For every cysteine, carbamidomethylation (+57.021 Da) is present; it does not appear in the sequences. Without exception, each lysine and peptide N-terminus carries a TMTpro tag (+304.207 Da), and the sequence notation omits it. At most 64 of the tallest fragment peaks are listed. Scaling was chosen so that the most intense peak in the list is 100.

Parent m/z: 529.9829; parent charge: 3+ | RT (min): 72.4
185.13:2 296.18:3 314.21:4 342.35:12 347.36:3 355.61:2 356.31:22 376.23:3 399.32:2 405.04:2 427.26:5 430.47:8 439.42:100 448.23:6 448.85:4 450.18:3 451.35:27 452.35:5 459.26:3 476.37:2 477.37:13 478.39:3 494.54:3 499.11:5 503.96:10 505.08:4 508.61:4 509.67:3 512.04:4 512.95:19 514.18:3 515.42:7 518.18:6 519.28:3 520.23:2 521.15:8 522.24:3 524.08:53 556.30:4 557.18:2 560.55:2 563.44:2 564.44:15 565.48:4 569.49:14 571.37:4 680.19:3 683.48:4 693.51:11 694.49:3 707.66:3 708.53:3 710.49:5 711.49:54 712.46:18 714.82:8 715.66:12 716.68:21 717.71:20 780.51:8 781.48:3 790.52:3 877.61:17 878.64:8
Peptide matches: {"ATPHPSELK": "99%"}
Intensity explained: 66% | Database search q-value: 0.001 | Protein: Protein scribble homolog (SCRIB, Q14160) | Residues: 474-482 | Observed mass: 1586.927 Da | Residues the ladder does not order: P3-H4
Labelled peaks:
185.13 2 unknown
296.18 3 unknown
314.21 4 unknown
342.35 12 unknown
347.36 3 unknown
355.61 2 unknown
356.31 22 b4²⁺
376.23 3 b1
399.32 2 unknown
405.04 2 unknown
427.26 5 unknown
430.47 8 unknown
439.42 100 y5²⁺
448.23 6 unknown
448.85 4 unknown
450.18 3 unknown
451.35 27 y1
452.35 5 y1 iso1
459.26 3 unknown
476.37 2 unknown
477.37 13 b2
478.39 3 b2 iso1
494.54 3 unknown
499.11 5 unknown
503.96 10 b7-H2O²⁺
505.08 4 unknown
508.61 4 unknown
509.67 3 unknown
512.04 4 unknown
512.95 19 b7²⁺
514.18 3 unknown
515.42 7 unknown
518.18 6 unknown
519.28 3 unknown
520.23 2 unknown
521.15 8 unknown
522.24 3 unknown
524.08 53 parent-H2O³⁺
556.30 4 unknown
557.18 2 unknown
560.55 2 unknown
563.44 2 unknown
564.44 15 y2
565.48 4 y2 iso1
569.49 14 b8²⁺
571.37 4 unknown
680.19 3 unknown
683.48 4 unknown
693.51 11 y3
694.49 3 y3 iso1
707.66 3 unknown
708.53 3 unknown
710.49 5 unknown
711.49 54 b4
712.46 18 b4 iso1
714.82 8 unknown
715.66 12 unknown
716.68 21 unknown
717.71 20 unknown
780.51 8 y4
781.48 3 y4 iso1
790.52 3 b5-H2O
877.61 17 y5
878.64 8 y5 iso1

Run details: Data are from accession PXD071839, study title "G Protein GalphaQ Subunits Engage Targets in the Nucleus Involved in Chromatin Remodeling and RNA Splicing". Sample origin: Homo sapiens. Experimental condition: strain: HEK293A; material: cells; extract: streptavidin pulldown of biotinylated proteins; multiplexed conditions: Galphaq(Q209L)-TurboID, Galphaq(wild type)-TurboID, TurboID-CaaX control. Digestion was done with trypsin. Setup: Orbitrap Fusion, CID. Fragment masses are of low resolution, good to about 0.5 m/z.